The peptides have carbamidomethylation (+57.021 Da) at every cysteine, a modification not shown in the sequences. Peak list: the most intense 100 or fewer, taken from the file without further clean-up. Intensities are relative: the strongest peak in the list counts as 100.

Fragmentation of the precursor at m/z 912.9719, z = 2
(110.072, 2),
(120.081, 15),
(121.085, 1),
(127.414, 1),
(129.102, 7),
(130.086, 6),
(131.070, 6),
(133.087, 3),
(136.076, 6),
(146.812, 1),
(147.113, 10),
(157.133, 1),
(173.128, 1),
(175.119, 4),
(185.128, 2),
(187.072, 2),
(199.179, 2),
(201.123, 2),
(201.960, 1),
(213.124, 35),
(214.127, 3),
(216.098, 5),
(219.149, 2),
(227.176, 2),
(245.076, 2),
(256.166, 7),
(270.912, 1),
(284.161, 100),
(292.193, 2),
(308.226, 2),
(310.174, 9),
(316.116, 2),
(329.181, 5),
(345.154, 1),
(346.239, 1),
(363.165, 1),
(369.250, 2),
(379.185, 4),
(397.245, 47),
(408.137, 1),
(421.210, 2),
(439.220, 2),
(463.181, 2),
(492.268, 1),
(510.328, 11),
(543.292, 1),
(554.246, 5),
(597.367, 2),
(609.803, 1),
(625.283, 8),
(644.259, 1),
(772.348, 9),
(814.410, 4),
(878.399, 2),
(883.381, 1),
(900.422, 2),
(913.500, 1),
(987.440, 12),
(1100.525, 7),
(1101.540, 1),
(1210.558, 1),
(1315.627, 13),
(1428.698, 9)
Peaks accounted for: imm. F at 120.081; imm. F isotope at 121.085; y1-H2O at 129.102; y1-NH3 at 130.086; imm. Y at 136.076; y1 at 147.113; internal IS-CO at 173.128; a2 at 185.128; internal AD at 187.072; internal II-CO at 199.179; internal IS at 201.123; b2 at 213.124; b2 isotope at 214.127; internal SQ at 216.098; internal II at 227.176; internal DE at 245.076; a3 at 256.166; b3 at 284.161; y2 at 310.174; internal ADE at 316.116; internal ISQ at 329.181; internal SQF-H2O at 345.154; internal SQF at 363.165; a4 at 369.250; b4 at 397.245; internal DEY at 408.137; y3-H2O at 421.210; y3 at 439.220; internal FADE at 463.181; b5 at 510.328; y4 at 554.246; b6 at 597.367; y5 at 625.283; y6 at 772.348; y7-NH3 at 883.381; y8 at 987.440; y9 at 1100.525; y11 at 1315.627; y12 at 1428.698
Leading candidate: [Formyl]-LAAIISQLSQFADEYK, 90%
PTMs: formylation on the N-terminus
Formula: C83H129N19O27
Calculated mass: 1823.9305 Da
Error: -0.7 ppm
Matched intensity: 88%
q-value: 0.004
Neutral mass: 1823.929 Da

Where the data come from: Organisms in this study: Spodoptera frugiperda and Trichoplusia ni. Experimental condition: strain: Sf21; material: cells; extract: tryptic peptides, high pH reversed-phase prefractionated; method: MaxQuant Andromeda peak list, HCD FTMS. enzyme=trypsin. The peak lists were processed by MaxQuant, which moves fragments of known charge to their 1+ m/z.